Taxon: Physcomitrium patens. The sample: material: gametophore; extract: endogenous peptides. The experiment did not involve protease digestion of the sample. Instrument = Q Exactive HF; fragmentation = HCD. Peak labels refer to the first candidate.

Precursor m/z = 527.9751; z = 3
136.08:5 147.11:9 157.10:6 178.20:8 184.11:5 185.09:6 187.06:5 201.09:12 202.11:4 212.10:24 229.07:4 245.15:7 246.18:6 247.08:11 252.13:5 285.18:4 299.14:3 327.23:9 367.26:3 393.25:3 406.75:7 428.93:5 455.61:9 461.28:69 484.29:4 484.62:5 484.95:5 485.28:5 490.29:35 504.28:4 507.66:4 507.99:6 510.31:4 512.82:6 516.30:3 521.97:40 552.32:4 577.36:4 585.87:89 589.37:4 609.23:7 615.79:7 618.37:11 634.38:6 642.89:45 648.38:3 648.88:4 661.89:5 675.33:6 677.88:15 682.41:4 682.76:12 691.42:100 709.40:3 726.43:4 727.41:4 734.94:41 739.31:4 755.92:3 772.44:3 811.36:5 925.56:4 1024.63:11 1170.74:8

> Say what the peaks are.
  147.11 y1 +K
  246.18 y2 +V
  393.25 y3 +F
  589.37 y5 +PV
  1170.74 y10
  585.87 y10^2
  642.89 y11^2 +N
  428.93 y11^3
  691.42 y12^2 +P
  461.28 y12^3
  734.94 y13^2 +S
  490.29 y13^3
  201.09 b2 +(ac)-AS
  577.36 y10-17^2
  634.38 y11-17^2
  682.41 y12-18^2
  709.40 b13-18^2
  521.97 parent-18^3
  157.10 int. SP-28
  184.11 int. PN-28
  185.09 int. SP
  212.10 int. PN
  299.14 int. SPN

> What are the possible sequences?
(ac)-ASPNPSLRKPVFVK
Estimated probability: 0.99